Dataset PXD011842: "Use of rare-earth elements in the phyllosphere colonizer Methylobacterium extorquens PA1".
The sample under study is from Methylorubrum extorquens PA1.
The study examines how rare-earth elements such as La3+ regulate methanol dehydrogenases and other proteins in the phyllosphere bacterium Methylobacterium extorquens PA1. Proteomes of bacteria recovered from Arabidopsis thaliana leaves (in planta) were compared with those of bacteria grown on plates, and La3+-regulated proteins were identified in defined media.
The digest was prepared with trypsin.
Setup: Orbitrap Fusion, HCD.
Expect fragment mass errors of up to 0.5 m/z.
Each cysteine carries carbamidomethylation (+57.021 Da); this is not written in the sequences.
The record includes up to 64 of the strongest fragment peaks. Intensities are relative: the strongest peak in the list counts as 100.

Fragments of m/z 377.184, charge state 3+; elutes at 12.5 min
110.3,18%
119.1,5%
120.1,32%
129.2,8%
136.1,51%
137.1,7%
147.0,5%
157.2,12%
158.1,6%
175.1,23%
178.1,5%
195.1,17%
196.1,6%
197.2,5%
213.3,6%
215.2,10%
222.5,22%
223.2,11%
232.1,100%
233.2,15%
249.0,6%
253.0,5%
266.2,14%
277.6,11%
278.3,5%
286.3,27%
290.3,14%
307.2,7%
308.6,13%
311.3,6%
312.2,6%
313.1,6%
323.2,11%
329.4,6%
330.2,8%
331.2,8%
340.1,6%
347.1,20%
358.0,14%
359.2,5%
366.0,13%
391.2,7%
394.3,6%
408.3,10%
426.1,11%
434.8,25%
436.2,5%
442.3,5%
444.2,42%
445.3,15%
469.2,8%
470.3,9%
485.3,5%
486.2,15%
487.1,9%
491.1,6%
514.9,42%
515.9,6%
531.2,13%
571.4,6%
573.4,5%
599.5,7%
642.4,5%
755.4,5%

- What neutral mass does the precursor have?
  Take the m/z, subtract 1.00728, multiply what remains by 3, and you get 1128.530 Da.

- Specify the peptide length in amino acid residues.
  The peptide is 10 residues long.

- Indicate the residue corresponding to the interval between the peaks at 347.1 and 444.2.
  The match is proline (P): gap 97.1, residue mass 97.1.

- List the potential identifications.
  YGHQISPDGR, probability 99%

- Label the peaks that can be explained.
  232.1 is y2; 136.1 is imm(Y); 444.2 is y4; 175.1 is y1; 347.1 is y3; 486.2 is b4; 445.3 is y4 isotope; 358.0 is b3; 266.2 is y5²⁺; 531.2 is y5; 426.1 is y4-H2O; 340.1 is b3-H2O; 359.2 is b3 isotope

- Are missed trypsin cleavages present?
  There are none.

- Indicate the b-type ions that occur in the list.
  b3 and b4.

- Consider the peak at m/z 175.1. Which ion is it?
  The ion y1 gives the peak at m/z 175.1; it corresponds to the last residue (R), charge 1+.